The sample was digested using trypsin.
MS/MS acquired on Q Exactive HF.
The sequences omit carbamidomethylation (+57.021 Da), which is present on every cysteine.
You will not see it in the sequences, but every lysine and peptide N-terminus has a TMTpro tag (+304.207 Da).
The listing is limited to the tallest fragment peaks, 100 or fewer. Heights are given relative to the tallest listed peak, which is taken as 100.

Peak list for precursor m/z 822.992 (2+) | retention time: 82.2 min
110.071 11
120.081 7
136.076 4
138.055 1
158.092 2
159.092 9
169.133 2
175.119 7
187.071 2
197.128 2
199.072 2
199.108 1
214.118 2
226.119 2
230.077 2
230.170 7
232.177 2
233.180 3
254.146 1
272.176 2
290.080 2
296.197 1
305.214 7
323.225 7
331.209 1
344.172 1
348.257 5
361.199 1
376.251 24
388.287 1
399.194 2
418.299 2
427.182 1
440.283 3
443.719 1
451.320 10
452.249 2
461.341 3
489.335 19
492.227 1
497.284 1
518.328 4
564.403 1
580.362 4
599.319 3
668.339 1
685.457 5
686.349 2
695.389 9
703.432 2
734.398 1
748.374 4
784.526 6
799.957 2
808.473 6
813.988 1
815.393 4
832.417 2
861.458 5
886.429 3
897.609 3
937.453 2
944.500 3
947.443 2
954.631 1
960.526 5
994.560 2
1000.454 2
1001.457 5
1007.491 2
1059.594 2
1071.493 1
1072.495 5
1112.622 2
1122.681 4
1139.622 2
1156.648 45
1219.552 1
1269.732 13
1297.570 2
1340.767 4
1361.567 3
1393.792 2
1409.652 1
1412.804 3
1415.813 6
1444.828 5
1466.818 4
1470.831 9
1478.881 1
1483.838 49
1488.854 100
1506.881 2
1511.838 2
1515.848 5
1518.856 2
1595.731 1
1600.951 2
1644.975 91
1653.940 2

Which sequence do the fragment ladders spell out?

For the precursor at m/z 822.992 in charge state 2+, the neutral mass is 1643.969 Da.

Start at 19.018 (water plus a proton) and follow the y series from the C-terminus:
y1 175.119: +156.101 = R
y2 361.199: +186.080 = W
y? 748.374: +387.175 = a stretch of undetermined residues
y? 861.458: +113.084 = L/I
y? 960.526: +99.068 = V
y? 1059.594: +99.068 = V
y? 1156.648: +97.054 = P
y? 1269.732: +113.084 = L/I
Gap between the last y ion and the whole peptide (MH+): 375.24 = A with the terminal +304.21

b series, reading in from the N-terminus, initial value a proton (1.007):
b1 376.251: +375.244 = A with the terminal +304.21
b2 489.335: +113.084 = L/I
b4 685.457: +196.122 = possibly P + V
b5 784.526: +99.069 = V
b6 897.609: +113.083 = L/I
b7 954.631: +57.022 = G

b 954.631 plus y 361.199 differs from the neutral mass plus two protons by 330.15 = a stretch of undetermined residues

Combined: ALPVVLG[330.15]WR. These steps give only the mass of each gap. Mass does not tell L from I, so L stands for either.

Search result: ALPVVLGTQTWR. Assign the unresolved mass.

The gap of 330.15 is TQT, calculated 330.154.
Total: 1643.968 Da calculated, 1643.969 Da from the precursor.

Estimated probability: 99%
Peak assignments: 1644.975 = parent; 1156.648 = y10; 376.251 = b1; 489.335 = b2; 1269.732 = y11; 159.092 = imm W; 175.119 = y1; 305.214 = cleaved tag; 784.526 = b5; 685.457 = b4; 348.257 = a1; 960.526 = y8; 861.458 = y7; 748.374 = y6; 461.341 = a2; 897.609 = b6; 1059.594 = y9; 1139.622 = y10-NH3; 158.092 = y1-NH3; 361.199 = y2; 296.197 = int PVV; 344.172 = y2-NH3; 813.988 = parent-H2O(2+); 954.631 = b7